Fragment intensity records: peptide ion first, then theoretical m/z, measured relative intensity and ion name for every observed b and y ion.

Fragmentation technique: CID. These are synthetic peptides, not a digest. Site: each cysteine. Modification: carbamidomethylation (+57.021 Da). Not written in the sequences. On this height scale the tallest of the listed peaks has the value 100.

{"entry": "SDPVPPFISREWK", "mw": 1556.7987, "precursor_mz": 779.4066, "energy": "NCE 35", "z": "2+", "ms2": [[300.119, 3, "b3"], [333.192, 5, "y2"], [399.187, 6, "b4"], [462.235, 2, "y3"], [483.264, 1, "y7^2"], [496.240, 2, "b5"], [531.790, 3, "y8^2"], [548.793, 1, "b10^2"], [580.317, 100, "y9^2"], [593.293, 1, "b6"], [613.314, 2, "b11^2"], [618.336, 2, "y4"], [629.851, 2, "y10^2"], [678.377, 72, "y11^2"], [705.368, 6, "y5"], [706.354, 6, "b12^2"], [818.452, 2, "y6"], [853.445, 2, "b8"], [940.477, 1, "b9"], [965.520, 1, "y7"], [1062.573, 5, "y8"], [1096.579, 1, "b10"], [1159.626, 29, "y9"], [1225.621, 5, "b11"], [1258.694, 1, "y10"], [1355.747, 1, "y11"], [1411.700, 2, "b12"], [1470.774, 1, "y12"]]}

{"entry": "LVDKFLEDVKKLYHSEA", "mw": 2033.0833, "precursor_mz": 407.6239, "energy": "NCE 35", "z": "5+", "ms2": [[213.160, 6, "b2"], [219.098, 1, "y2"], [222.098, 1, "y4^2"], [283.148, 1, "y7^3"], [302.179, 1, "b5^2"], [306.130, 1, "y3"], [325.847, 1, "y8^3"], [328.187, 1, "b3"], [358.870, 100, "y9^3"], [397.212, 1, "y10^3"], [423.242, 1, "b7^2"], [424.219, 1, "y7^2"], [439.259, 1, "b11^3"], [440.226, 1, "y11^3"], [443.188, 1, "y4"], [456.282, 44, "b4"], [476.954, 13, "b12^3"], [477.921, 3, "y12^3"], [526.944, 2, "y13^3"], [530.290, 1, "b9^2"], [537.801, 1, "y9^2"], [569.642, 1, "y14^3"], [576.994, 1, "b14^3"], [594.337, 1, "b10^2"], [595.314, 1, "y10^2"], [603.350, 1, "b5"], [606.005, 2, "b15^3"], [607.984, 1, "y15^3"], [658.385, 1, "b11^2"], [659.836, 1, "y11^2"], [716.378, 1, "y12^2"], [716.434, 1, "b6"], [719.336, 1, "y6"], [789.912, 1, "y13^2"], [796.458, 1, "b13^2"], [845.477, 1, "b7"], [847.431, 2, "y7"], [853.959, 1, "y14^2"], [960.504, 1, "b8"], [975.526, 1, "y8"], [1059.572, 1, "b9"]]}

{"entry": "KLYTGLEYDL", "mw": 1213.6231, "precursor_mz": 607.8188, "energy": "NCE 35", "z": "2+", "ms2": [[242.186, 5, "b2"], [247.129, 31, "y2"], [282.163, 1, "b5^2"], [403.226, 1, "b7^2"], [405.250, 30, "b3"], [410.192, 29, "y3"], [484.758, 4, "b8^2"], [506.297, 18, "b4"], [539.235, 33, "y4"], [542.271, 100, "b9^2"], [563.319, 5, "b5"], [652.319, 3, "y5"], [676.403, 68, "b6"], [709.340, 12, "y6"], [805.445, 81, "b7"], [810.388, 34, "y7"], [968.509, 61, "b8"], [973.451, 9, "y8"], [1083.536, 65, "b9"], [1086.535, 1, "y9"]]}

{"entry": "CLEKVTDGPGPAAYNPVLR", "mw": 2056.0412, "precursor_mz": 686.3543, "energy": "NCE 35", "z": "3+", "ms2": [[242.666, 4, "y4^2"], [266.133, 3, "b4^2"], [274.122, 5, "b2"], [288.203, 6, "y2"], [299.687, 3, "y5^2"], [315.668, 3, "b5^2"], [366.191, 2, "b6^2"], [381.219, 2, "y6^2"], [387.271, 4, "y3"], [403.165, 16, "b3"], [452.216, 7, "b8^2"], [452.256, 7, "y8^2"], [484.324, 31, "y4"], [500.742, 76, "b9^2"], [500.782, 76, "y9^2"], [529.253, 15, "b10^2"], [529.293, 15, "y10^2"], [531.260, 50, "b4"], [577.779, 23, "b11^2"], [577.819, 23, "y11^2"], [598.367, 38, "y5"], [606.330, 37, "y12^2"], [613.298, 58, "b12^2"], [630.328, 46, "b5"], [648.816, 69, "b13^2"], [663.844, 71, "y13^2"], [714.367, 22, "y14^2"], [730.348, 24, "b14^2"], [731.376, 14, "b6"], [761.430, 100, "y6"], [763.902, 39, "y15^2"], [787.369, 18, "b15^2"], [827.949, 22, "y16^2"], [832.468, 56, "y7"], [835.896, 10, "b16^2"], [846.403, 15, "b7"], [885.430, 12, "b17^2"], [903.424, 28, "b8"], [903.505, 28, "y8"], [941.972, 39, "b18^2"], [949.013, 3, "y18^2"], [1000.477, 28, "b9"], [1000.557, 28, "y9"], [1057.498, 39, "b10"], [1057.579, 39, "y10"], [1211.653, 1, "y12"], [1225.588, 8, "b12"], [1296.625, 1, "b13"], [1326.680, 1, "y13"], [1526.796, 1, "y15"]]}

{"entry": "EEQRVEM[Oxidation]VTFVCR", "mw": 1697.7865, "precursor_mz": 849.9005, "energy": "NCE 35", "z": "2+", "ms2": [[259.092, 1, "b2"], [335.150, 3, "y2"], [386.185, 1, "b6^2"], [387.151, 1, "b3"], [391.205, 1, "y6^2"], [434.218, 3, "y3"], [464.723, 1, "y7^2"], [509.237, 1, "b8^2"], [543.252, 3, "b4"], [578.778, 1, "y9^2"], [581.286, 6, "y4"], [633.295, 1, "b10^2"], [642.321, 3, "b5"], [656.829, 2, "y10^2"], [682.334, 7, "y5"], [720.858, 100, "y11^2"], [762.845, 1, "b12^2"], [771.363, 16, "b6"], [781.403, 6, "y6"], [785.379, 27, "y12^2"], [918.399, 1, "b7"], [928.438, 11, "y7"], [1017.467, 3, "b8"], [1057.480, 5, "y8"], [1118.515, 3, "b9"], [1156.549, 5, "y9"], [1265.583, 3, "b10"], [1312.650, 1, "y10"], [1364.651, 5, "b11"], [1524.682, 3, "b12"]]}

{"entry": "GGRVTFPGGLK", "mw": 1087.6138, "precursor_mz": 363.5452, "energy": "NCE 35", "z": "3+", "ms2": [[115.050, 1, "b2"], [136.079, 1, "b3^2"], [147.113, 1, "y1"], [159.113, 1, "y3^2"], [185.614, 1, "b4^2"], [236.137, 100, "b5^2"], [236.150, 100, "y5^2"], [260.197, 1, "y2"], [271.151, 1, "b3"], [309.672, 72, "b6^2"], [309.684, 72, "y6^2"], [317.218, 1, "y3"], [358.198, 1, "b7^2"], [370.220, 3, "b4"], [374.240, 10, "y4"], [386.709, 2, "b8^2"], [471.267, 67, "b5"], [471.293, 67, "y5"], [487.793, 1, "y9^2"], [516.303, 1, "y10^2"], [618.336, 36, "b6"], [618.361, 36, "y6"], [719.409, 1, "y7"], [772.410, 1, "b8"], [829.432, 1, "b9"]]}

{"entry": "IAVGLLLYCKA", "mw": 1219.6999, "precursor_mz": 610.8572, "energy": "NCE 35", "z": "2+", "ms2": [[185.128, 7, "b2"], [218.150, 11, "y2"], [284.197, 13, "b3"], [341.218, 12, "b4"], [378.181, 29, "y3"], [384.210, 1, "y6^2"], [454.302, 46, "b5"], [469.262, 1, "y8^2"], [518.797, 56, "y9^2"], [541.244, 93, "y4"], [554.315, 4, "y10^2"], [566.333, 55, "b10^2"], [567.386, 88, "b6"], [654.328, 64, "y5"], [680.471, 100, "b7"], [767.412, 56, "y6"], [843.534, 30, "b8"], [880.496, 11, "y7"], [937.518, 48, "y8"], [1003.565, 40, "b9"], [1036.586, 30, "y9"], [1107.623, 5, "y10"], [1131.659, 2, "b10"]]}

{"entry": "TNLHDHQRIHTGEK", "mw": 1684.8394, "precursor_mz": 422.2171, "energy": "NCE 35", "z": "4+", "ms2": [[147.113, 3, "y1"], [167.092, 1, "y3^2"], [216.098, 12, "b2"], [217.616, 3, "y4^2"], [233.624, 1, "b4^2"], [240.114, 1, "b6^3"], [276.155, 1, "y2"], [280.828, 1, "y7^3"], [286.145, 1, "y5^2"], [291.138, 2, "b5^2"], [323.514, 1, "y8^3"], [329.182, 3, "b3"], [333.177, 2, "y3"], [334.834, 1, "b8^3"], [359.667, 2, "b6^2"], [369.200, 34, "y9^3"], [407.543, 7, "y10^3"], [418.215, 1, "b10^3"], [423.696, 1, "b7^2"], [434.225, 3, "y4"], [453.229, 33, "y11^3"], [466.241, 1, "b4"], [470.904, 2, "b12^3"], [490.924, 100, "y12^3"], [513.919, 20, "b13^3"], [528.938, 37, "y13^3"], [553.297, 9, "y9^2"], [558.289, 1, "b9^2"], [571.283, 1, "y5"], [581.268, 7, "b5"], [610.810, 6, "y10^2"], [626.818, 3, "b10^2"], [677.342, 1, "b11^2"], [679.340, 3, "y11^2"], [684.367, 1, "y6"], [705.853, 1, "b12^2"], [718.327, 1, "b6"], [735.882, 1, "y12^2"], [770.374, 1, "b13^2"], [840.469, 1, "y7"], [968.527, 1, "y8"]]}

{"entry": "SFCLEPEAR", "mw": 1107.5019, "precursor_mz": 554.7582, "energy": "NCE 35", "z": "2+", "ms2": [[175.119, 1, "y1"], [235.108, 10, "b2"], [246.156, 5, "y2"], [301.151, 1, "y5^2"], [375.199, 1, "y3"], [395.138, 23, "b3"], [437.708, 94, "y7^2"], [472.251, 100, "y4"], [508.222, 20, "b4"], [511.242, 2, "y8^2"], [601.294, 49, "y5"], [637.265, 45, "b5"], [714.378, 52, "y6"], [734.318, 1, "b6"], [863.360, 2, "b7"], [874.409, 43, "y7"], [934.398, 3, "b8"], [1021.477, 1, "y8"]]}

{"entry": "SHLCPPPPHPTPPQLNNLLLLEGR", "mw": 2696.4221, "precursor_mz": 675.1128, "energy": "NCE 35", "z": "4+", "ms2": [[225.098, 1, "b2"], [232.140, 8, "y2"], [237.637, 1, "y4^2"], [249.610, 1, "b4^2"], [294.179, 1, "y5^2"], [338.182, 2, "b3"], [346.663, 1, "b6^2"], [350.721, 3, "y6^2"], [361.183, 22, "y3"], [374.183, 1, "b10^3"], [395.189, 1, "b7^2"], [407.263, 2, "y7^2"], [440.217, 1, "b12^3"], [443.716, 1, "b8^2"], [464.285, 1, "y8^2"], [472.568, 1, "b13^3"], [474.267, 62, "y4"], [498.213, 6, "b4"], [512.245, 6, "b9^2"], [515.254, 5, "b14^3"], [521.306, 3, "y9^2"], [552.949, 9, "b15^3"], [577.848, 5, "y10^2"], [587.351, 80, "y5"], [590.963, 10, "b16^3"], [595.266, 2, "b5"], [604.676, 2, "y16^3"], [611.295, 5, "b11^2"], [628.977, 68, "b17^3"], [637.027, 2, "y17^3"], [641.878, 2, "y11^2"], [659.822, 5, "b12^2"], [690.404, 2, "y12^2"], [692.318, 3, "b6"], [700.435, 100, "y6"], [701.729, 35, "y19^3"], [708.348, 2, "b13^2"], [734.079, 5, "y20^3"], [738.930, 2, "y13^2"], [742.061, 81, "b20^3"], [772.377, 36, "b14^2"], [787.423, 2, "y21^3"], [789.371, 2, "b7"], [789.454, 2, "y14^2"], [813.519, 10, "y7"], [822.770, 1, "b22^3"], [825.118, 3, "y22^3"], [828.919, 21, "b15^2"], [837.981, 2, "y15^2"], [841.777, 5, "b23^3"], [870.804, 2, "y23^3"], [885.941, 17, "b16^2"], [886.424, 17, "b8"], [906.510, 1, "y16^2"], [927.562, 7, "y8"], [942.962, 40, "b17^2"], [999.504, 36, "b18^2"], [1003.563, 1, "y18^2"], [1023.483, 1, "b9"], [1041.605, 3, "y9"], [1052.089, 1, "y19^2"], [1056.046, 18, "b19^2"], [1100.615, 1, "y20^2"], [1112.588, 8, "b20^2"], [1120.536, 1, "b10"], [1154.689, 2, "y10"], [1169.130, 1, "b21^2"], [1180.631, 1, "y21^2"], [1221.583, 1, "b11"], [1233.652, 1, "b22^2"], [1415.689, 1, "b13"]]}

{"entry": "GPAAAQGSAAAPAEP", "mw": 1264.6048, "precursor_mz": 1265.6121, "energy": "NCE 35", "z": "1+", "ms2": [[368.193, 1, "b5"], [413.203, 1, "y4"], [484.240, 1, "y5"], [496.251, 2, "b6"], [553.273, 1, "b7"], [555.277, 1, "y6"], [626.314, 1, "y7"], [640.305, 2, "b8"], [711.342, 6, "b9"], [713.346, 1, "y8"], [770.368, 1, "y9"], [782.379, 13, "b10"], [853.416, 67, "b11"], [898.427, 2, "y10"], [950.469, 2, "b12"], [969.464, 1, "y11"], [1021.506, 9, "b13"], [1040.501, 1, "y12"], [1111.538, 1, "y13"], [1150.549, 100, "b14"], [1208.591, 1, "y14"]]}

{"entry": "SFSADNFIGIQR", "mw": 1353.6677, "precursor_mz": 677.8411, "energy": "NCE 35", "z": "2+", "ms2": [[235.108, 4, "b2"], [303.178, 24, "y2"], [322.140, 2, "b3"], [367.221, 1, "y6^2"], [393.177, 1, "b4"], [416.262, 8, "y3"], [424.243, 1, "y7^2"], [473.283, 100, "y4"], [481.756, 1, "y8^2"], [508.204, 6, "b5"], [517.275, 2, "y9^2"], [560.791, 27, "y10^2"], [586.367, 38, "y5"], [622.247, 4, "b6"], [634.325, 5, "y11^2"], [733.436, 15, "y6"], [769.315, 10, "b7"], [847.478, 24, "y7"], [882.399, 41, "b8"], [939.421, 3, "b9"], [962.505, 15, "y8"], [1033.542, 7, "y9"], [1052.505, 16, "b10"], [1120.575, 14, "y10"], [1180.563, 5, "b11"]]}

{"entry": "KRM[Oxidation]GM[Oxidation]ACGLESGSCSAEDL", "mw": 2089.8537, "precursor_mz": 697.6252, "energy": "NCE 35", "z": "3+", "ms2": [[245.134, 3, "b4^2"], [247.129, 9, "y2"], [285.203, 1, "b2"], [318.651, 1, "b5^2"], [354.170, 1, "b6^2"], [376.171, 2, "y3"], [434.185, 1, "b7^2"], [447.209, 1, "y4"], [489.260, 1, "b4"], [519.238, 7, "b9^2"], [534.241, 3, "y5"], [583.759, 22, "b10^2"], [627.275, 7, "b11^2"], [636.296, 1, "b5"], [655.786, 9, "b12^2"], [707.333, 1, "b6"], [779.317, 11, "b14^2"], [781.303, 1, "y7"], [822.833, 9, "b15^2"], [838.325, 5, "y8"], [858.352, 48, "b16^2"], [867.363, 2, "b7"], [922.873, 100, "b17^2"], [925.357, 7, "y9"], [980.387, 86, "b18^2"], [981.887, 36, "y18^2"], [1037.469, 1, "b9"], [1054.399, 2, "y10"], [1166.511, 2, "b10"], [1167.483, 1, "y11"], [1224.505, 1, "y12"], [1253.544, 1, "b11"], [1310.565, 1, "b12"], [1384.536, 1, "y13"], [1397.597, 1, "b13"], [1455.573, 1, "y14"]]}